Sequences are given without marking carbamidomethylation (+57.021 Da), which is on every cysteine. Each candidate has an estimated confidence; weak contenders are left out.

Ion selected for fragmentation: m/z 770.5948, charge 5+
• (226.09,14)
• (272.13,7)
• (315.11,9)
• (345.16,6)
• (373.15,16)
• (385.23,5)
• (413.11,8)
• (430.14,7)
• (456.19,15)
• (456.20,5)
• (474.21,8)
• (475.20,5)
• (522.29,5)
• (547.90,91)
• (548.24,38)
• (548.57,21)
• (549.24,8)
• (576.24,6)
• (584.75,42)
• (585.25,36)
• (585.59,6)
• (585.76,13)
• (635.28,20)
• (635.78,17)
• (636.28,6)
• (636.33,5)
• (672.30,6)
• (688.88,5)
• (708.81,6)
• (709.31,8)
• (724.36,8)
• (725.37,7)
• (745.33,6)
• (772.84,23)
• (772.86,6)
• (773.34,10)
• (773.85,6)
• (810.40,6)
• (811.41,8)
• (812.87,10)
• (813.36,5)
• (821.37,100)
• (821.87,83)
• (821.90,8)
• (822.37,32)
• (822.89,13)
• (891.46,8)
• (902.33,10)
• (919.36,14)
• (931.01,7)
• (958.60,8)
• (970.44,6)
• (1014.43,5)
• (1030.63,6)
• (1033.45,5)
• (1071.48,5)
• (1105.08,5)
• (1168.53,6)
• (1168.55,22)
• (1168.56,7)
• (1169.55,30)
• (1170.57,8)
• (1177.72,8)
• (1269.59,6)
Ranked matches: {"WQDTTTADLFAGKKVVVFSLPGAFTPTCSSNHLPR": "confident"}
Theoretical neutral mass: 3847.9356 Da
Mass error: +0.5 ppm
From protein: Peroxiredoxin (prx4, W8VMP7)
Location: 28-62
Residues the ladder does not order: W1-Q2, T4-D8, L9-V17, F18-L20, G22-A23, S29-N31, P34-R35
What each peak is:
272.13 y2
315.11 b2
385.23 y3
413.11 b3-NH3
430.14 b3
522.29 y4
584.75 y10^2
635.28 y11^2
708.81 y12^2
772.84 y14^2
810.40 y7
821.37 y15^2
902.33 b8-NH3
919.36 b8
931.01 b17^2
970.44 y8
1014.43 b9-H2O
1071.48 y9
1168.55 y10
1269.59 y11

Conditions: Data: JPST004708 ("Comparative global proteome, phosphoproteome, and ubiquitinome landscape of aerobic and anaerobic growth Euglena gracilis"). Derived from Euglena gracilis. The peptides come from proteins digested with trypsin. Fragment m/z values are accurate only to about 0.5.